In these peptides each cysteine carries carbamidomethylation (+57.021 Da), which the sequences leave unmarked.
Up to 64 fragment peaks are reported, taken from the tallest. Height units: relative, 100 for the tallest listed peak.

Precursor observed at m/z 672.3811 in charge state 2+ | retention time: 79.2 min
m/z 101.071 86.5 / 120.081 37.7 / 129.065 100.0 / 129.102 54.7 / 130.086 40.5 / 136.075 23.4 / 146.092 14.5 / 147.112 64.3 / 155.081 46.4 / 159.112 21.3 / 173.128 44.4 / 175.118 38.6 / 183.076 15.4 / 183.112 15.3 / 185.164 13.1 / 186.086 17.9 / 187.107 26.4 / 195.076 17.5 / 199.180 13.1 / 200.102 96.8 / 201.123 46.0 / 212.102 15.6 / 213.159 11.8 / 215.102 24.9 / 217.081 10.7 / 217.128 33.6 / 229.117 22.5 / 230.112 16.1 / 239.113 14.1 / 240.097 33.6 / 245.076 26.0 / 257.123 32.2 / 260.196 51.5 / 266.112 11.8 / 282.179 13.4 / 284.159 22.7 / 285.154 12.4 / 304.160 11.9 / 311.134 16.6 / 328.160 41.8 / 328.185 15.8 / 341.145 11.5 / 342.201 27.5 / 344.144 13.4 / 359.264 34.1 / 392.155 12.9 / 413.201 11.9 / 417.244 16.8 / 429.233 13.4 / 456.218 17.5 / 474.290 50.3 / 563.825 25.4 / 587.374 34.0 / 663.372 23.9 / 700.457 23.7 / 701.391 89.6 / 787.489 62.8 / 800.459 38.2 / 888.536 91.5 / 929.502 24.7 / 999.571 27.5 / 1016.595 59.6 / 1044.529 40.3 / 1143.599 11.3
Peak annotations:
101.07	a2
129.07	b2
129.10	y1-H2O
130.09	y1-NH3
147.11	y1
185.16	VL-CO internal
187.11	DV-CO internal
200.10	b3
212.10	QT-H2O internal
213.16	VL internal
215.10	DV internal
229.12	LD internal
230.11	QT internal
257.12	QQ internal
260.20	y2
311.13	b4-NH3
328.16	b4
328.19	LDV internal
342.20	LLD internal
359.26	y3
429.23	SLLD internal
456.22	b5
474.29	y4
563.83	y10-H2O++
587.37	y5
663.37	prec-H2O++
700.46	y6
787.49	y7
888.54	y8
999.57	y9-NH3
1016.60	y9
Proposed sequence: AGAQQTSLLDVLK (99%)
Matched intensity: 60%; Bonds covered: 11 of 12; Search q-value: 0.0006; Neutral mass: 1342.748 Da; Order not shown by the fragments: A1-G2
Likely also present: LSVDEVGQVLER (2+), giving y1 175.12, b2 201.12, y2 304.16, y3 417.24, y6 701.39, y7 800.46, y8 929.50, y9 1044.53, y10 1143.60

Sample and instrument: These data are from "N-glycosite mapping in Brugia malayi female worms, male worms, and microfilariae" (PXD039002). The specimen is from Brugia malayi. Recorded for this sample: material: microfilariae; time: microfilariae; treatment: PNGase F deglycosylation in 18O water; extract: total tryptic peptides (no enrichment). Digest: trypsin. MS instrument: Q Exactive | fragmentation: HCD.